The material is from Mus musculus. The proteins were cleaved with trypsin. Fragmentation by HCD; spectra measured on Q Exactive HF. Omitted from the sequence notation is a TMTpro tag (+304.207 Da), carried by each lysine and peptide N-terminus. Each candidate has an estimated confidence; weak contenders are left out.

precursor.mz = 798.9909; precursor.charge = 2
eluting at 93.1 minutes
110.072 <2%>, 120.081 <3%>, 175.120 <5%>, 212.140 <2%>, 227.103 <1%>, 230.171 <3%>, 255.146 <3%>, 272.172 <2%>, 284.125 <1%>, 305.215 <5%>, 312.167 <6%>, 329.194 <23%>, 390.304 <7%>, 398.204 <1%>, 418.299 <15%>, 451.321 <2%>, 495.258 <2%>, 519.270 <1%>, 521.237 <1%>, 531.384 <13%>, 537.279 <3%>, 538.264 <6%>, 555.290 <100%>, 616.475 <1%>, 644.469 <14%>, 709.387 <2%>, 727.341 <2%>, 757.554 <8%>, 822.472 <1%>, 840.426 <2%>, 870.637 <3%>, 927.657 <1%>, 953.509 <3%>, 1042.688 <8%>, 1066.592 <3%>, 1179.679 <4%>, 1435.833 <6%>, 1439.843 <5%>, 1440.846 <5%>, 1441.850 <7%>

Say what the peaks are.
175.120 → y1
272.172 → y2
329.194 → y3
555.290 → y5
727.341 → y7
840.426 → y8
953.509 → y9
1066.592 → y10
1179.679 → y11
418.299 → b1
531.384 → b2
644.469 → b3
757.554 → b4
870.637 → b5
927.657 → b6
1042.688 → b7
255.146 → y2-NH3
312.167 → y3-NH3
537.279 → y5-H2O
538.264 → y5-NH3
390.304 → a1
616.475 → a3
227.103 → int. PE
284.125 → int. PEG
305.215 → whole tag

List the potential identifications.
LLLLIGDPEGPR (confidence 99%)

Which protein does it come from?
Alpha-sarcoglycan (Sgca, P82350), residues 120 to 131.

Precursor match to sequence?
The m/z calculates to 798.9858, so the error is +6.3 ppm.